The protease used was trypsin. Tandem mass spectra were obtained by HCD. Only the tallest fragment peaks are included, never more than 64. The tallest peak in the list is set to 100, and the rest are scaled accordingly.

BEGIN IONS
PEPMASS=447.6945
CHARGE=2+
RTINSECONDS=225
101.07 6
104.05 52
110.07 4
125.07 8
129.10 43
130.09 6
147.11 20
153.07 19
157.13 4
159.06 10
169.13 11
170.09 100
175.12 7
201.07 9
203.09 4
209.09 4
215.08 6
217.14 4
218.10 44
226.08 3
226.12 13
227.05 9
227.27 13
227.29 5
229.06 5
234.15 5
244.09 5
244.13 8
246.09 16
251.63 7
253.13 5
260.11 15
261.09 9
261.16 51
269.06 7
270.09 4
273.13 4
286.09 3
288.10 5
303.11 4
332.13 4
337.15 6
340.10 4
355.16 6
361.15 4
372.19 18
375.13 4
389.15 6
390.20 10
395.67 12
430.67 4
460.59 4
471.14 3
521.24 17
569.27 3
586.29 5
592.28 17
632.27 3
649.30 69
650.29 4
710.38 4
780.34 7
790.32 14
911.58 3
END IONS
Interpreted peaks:
mz,ion
104.05,imm(M)
129.10,y(1)-18
130.09,y(1)-17
147.11,y(1)
203.09,int AM
218.10,a(2)
226.08,int EN-18
229.06,b(2)-17
244.09,int EN
244.13,y(2)-17
246.09,b(2)
260.11,int MGA
261.09,int ME
261.16,y(2)
286.09,b(3)-17
303.11,b(3)
332.13,int AME
372.19,y(3)-18
375.13,int MEN
389.15,int GAME
390.20,y(3)
521.24,y(4)
592.28,y(5)
632.27,y(6)-17
649.30,y(6)
780.34,y(7)
Candidate sequences: {"NMGAMENK": "99%"}
Modifications: none
Formula: C34H59N11O13S2
Monoisotopic mass: 893.3735 Da
Matched intensity: 56%
Bonds covered: 7 of 7
Observed mass: 893.374 Da